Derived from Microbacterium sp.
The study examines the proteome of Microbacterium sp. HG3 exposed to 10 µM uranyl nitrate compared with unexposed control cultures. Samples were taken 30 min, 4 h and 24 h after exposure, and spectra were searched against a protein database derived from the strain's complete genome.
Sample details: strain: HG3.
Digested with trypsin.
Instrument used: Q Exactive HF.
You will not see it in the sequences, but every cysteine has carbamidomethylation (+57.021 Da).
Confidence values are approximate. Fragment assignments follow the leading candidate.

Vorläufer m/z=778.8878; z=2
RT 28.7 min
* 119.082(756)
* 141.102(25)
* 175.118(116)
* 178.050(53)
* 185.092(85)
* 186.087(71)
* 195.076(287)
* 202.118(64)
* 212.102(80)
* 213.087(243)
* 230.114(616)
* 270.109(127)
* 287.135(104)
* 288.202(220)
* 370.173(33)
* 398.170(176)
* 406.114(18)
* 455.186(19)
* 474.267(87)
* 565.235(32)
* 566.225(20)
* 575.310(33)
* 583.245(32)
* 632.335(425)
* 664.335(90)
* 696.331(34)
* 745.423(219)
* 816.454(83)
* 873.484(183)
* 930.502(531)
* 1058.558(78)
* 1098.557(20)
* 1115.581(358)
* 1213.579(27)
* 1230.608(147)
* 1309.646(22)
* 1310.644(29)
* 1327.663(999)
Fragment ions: 175.118 [y1], 186.087 [int GQ], 202.118 [a2], 212.102 [b2-H2O], 213.087 [b2-NH3], 230.114 [b2], 270.109 [int PDG], 288.202 [y2], 398.170 [int QPDG], 455.186 [int PDGQG], 474.267 [y4], 575.310 [y5], 632.335 [y6], 664.335 [y14++], 745.423 [y7], 816.454 [y8], 873.484 [y9], 930.502 [y10], 1058.558 [y11], 1098.557 [y12-NH3], 1115.581 [y12], 1213.579 [y13-NH3], 1230.608 [y13], 1309.646 [y14-H2O], 1310.644 [y14-NH3], 1327.663 [y14]
Ranking:
1) TQPDGQGGAIGTGELR | almost certain, 99%
Calculated mass: 1555.7590 Da
Mass error: +1.3 ppm
Neutral mass: 1555.761 Da
Order not shown by the fragments: T1-Q2, G13-E14